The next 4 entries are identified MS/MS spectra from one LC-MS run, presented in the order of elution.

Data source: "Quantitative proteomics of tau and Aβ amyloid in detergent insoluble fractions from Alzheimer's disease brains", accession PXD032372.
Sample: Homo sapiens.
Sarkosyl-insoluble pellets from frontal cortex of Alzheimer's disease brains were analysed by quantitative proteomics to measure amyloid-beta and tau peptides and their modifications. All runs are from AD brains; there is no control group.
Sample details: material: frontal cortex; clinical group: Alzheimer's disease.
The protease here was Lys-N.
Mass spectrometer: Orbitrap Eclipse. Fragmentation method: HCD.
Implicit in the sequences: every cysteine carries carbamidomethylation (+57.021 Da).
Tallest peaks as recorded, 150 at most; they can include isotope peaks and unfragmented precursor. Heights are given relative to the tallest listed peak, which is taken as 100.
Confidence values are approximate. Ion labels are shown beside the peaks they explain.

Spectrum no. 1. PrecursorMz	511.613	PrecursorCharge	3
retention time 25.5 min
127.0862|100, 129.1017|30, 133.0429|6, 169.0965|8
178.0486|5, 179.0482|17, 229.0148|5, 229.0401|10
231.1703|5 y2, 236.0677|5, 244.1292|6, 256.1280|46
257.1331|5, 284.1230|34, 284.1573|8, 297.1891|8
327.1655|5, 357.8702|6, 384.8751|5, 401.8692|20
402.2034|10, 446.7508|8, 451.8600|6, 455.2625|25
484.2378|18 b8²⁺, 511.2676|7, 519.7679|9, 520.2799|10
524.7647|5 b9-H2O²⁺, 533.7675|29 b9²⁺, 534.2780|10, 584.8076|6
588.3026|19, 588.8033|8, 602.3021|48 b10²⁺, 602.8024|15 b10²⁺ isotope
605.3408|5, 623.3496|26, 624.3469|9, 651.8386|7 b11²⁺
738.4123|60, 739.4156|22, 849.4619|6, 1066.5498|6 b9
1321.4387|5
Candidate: KRQHSSQDVHVVL
Match confidence: highly likely
Close rivals: n/a
PTMs: none; Molecular formula: C65H109N23O20; Order not shown by the fragments: K1-D8, V12-L13

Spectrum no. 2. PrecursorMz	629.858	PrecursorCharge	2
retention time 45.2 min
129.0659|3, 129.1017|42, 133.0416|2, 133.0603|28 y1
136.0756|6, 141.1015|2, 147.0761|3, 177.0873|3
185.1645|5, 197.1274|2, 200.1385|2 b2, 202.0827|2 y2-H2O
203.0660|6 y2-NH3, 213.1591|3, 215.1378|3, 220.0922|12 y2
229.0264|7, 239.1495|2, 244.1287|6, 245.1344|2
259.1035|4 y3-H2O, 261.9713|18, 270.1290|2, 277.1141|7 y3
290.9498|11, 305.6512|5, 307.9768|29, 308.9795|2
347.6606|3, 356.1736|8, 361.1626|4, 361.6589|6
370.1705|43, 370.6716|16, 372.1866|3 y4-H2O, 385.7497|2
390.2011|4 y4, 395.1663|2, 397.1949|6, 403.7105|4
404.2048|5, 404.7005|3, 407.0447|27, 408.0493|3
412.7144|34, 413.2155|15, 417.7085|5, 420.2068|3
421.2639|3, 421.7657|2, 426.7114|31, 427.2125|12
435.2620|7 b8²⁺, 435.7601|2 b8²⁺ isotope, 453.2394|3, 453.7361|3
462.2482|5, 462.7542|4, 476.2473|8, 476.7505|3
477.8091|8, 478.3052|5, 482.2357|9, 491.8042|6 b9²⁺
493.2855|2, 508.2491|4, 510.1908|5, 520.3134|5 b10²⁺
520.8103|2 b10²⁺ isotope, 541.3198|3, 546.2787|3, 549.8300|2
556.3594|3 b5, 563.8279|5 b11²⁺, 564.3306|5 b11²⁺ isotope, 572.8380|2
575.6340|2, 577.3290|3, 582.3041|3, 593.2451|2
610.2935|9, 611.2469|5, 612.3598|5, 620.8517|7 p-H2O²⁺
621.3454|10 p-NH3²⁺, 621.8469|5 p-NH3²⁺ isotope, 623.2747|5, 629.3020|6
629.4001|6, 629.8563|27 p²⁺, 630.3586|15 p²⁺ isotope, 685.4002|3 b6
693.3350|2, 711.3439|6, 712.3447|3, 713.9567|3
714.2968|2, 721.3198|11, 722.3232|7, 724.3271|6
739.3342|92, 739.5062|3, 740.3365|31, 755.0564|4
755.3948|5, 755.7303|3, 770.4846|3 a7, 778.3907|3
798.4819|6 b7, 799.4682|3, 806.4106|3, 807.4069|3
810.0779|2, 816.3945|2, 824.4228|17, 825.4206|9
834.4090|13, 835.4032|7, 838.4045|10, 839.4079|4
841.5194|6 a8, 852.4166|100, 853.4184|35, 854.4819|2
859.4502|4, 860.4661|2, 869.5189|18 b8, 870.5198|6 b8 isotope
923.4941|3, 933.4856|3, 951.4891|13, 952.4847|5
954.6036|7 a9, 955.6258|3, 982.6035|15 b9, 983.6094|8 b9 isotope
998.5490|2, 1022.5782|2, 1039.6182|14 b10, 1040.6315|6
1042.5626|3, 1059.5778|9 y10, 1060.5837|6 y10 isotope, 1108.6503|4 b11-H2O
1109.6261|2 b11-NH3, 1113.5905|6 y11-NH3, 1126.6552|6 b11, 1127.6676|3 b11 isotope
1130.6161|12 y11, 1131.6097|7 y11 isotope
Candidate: KASLRELALGSN
Match confidence: almost certain
Close rivals: n/a
PTMs: none; Molecular formula: C53H95N17O18; Order not shown by the fragments: S3-R5

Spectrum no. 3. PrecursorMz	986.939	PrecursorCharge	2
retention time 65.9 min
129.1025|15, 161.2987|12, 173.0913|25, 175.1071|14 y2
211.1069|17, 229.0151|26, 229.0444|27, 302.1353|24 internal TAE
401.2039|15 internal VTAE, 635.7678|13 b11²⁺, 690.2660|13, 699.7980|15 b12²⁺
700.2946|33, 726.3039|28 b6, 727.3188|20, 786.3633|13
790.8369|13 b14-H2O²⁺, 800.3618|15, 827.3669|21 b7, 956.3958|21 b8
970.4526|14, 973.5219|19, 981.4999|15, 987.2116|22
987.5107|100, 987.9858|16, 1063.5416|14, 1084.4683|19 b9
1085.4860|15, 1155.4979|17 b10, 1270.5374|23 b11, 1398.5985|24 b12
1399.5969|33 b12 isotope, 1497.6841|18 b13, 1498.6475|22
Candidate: KM[+15.9949]TDSFTEQADQVTAEVG
Match confidence: highly likely
Close rivals: n/a
PTMs: oxidation on M2; Molecular formula: C81H129N21O34S; Order not shown by the fragments: K1-F6, T14-E16, V17-G18

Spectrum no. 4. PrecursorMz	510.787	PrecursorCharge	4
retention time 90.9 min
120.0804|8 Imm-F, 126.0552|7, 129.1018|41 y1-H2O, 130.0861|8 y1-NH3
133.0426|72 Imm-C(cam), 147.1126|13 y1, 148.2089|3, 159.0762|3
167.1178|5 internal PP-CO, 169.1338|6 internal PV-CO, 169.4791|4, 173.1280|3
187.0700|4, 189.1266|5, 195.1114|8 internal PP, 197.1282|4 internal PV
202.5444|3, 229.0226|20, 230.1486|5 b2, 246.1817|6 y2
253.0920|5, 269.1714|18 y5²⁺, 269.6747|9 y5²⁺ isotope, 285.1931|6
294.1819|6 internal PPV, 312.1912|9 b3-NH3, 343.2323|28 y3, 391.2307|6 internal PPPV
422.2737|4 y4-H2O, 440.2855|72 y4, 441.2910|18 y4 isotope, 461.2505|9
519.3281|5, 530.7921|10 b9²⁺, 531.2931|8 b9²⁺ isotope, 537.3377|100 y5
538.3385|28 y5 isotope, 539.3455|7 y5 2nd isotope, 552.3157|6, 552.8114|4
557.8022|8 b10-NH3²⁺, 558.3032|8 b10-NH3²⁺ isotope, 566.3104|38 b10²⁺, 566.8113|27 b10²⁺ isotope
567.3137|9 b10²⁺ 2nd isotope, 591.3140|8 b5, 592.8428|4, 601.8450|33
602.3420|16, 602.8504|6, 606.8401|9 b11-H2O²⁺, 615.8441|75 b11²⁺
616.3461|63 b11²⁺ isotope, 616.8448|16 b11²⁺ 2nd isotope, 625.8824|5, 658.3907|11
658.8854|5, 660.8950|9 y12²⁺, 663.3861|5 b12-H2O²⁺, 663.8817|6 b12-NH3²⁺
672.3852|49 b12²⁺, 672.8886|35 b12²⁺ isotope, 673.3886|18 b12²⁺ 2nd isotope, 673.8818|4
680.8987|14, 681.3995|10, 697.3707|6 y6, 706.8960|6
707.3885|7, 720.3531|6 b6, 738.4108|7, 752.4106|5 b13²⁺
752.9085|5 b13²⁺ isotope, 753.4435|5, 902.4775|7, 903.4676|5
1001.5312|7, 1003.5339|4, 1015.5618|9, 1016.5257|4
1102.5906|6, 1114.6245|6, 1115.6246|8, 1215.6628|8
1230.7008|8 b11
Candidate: KTVFDEAIRAVLCPPPVK
Match confidence: almost certain
Close rivals: n/a
PTMs: only the fixed ones; Molecular formula: C93H154N24O25S; Order not shown by the fragments: K1-T2, V3-D5, A7-R9